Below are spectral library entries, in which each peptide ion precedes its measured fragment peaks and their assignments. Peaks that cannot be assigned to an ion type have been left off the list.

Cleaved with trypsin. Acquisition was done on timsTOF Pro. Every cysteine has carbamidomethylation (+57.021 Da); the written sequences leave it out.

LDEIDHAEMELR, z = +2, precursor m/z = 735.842
229.116  29 = b2
288.203  25 = y2
358.155  77 = b3
443.208  53 = y7 2+
557.268  39 = y9 2+
612.772  32 = y10-H2O 2+
621.787  100 = y10 2+
677.316  53 = y5
679.299  93 = y11 2+
726.843  29 = parent-H2O 2+
731.336  25 = y6-NH3
748.358  89 = y6
794.356  23 = b7
1000.439  37 = y8
1096.491  24 = y9-NH3
Match confidence: very high

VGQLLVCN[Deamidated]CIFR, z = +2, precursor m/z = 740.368
285.151  37 = b3
299.167  12 = GQL internal
322.180  10 = y2
398.233  17 = b4
412.248  20 = GQLL internal
436.087  6 = CN[Deamidated]C internal
483.323  10 = a5
494.292  10 = b5-NH3
511.317  36 = b5
595.295  39 = y4
610.385  18 = b6
653.819  18 = y10-NH3 2+
662.328  7 = y10 2+
710.322  19 = y5
870.346  100 = y6
969.417  89 = y7
1082.498  60 = y8
1195.580  20 = y9
Match confidence: very high

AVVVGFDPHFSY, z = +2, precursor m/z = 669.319
270.179  17 = b3
372.166  4 = HFS internal
469.215  5 = PHFS internal
553.231  18 = y4
632.272  18 = y5-H2O
650.286  100 = y5
660.819  4 = parent-NH3 2+
765.316  8 = y6
912.378  8 = y7
951.401  5 = y8-H2O
969.397  59 = y8
1068.471  21 = y9
1167.542  11 = y10
Match confidence: very high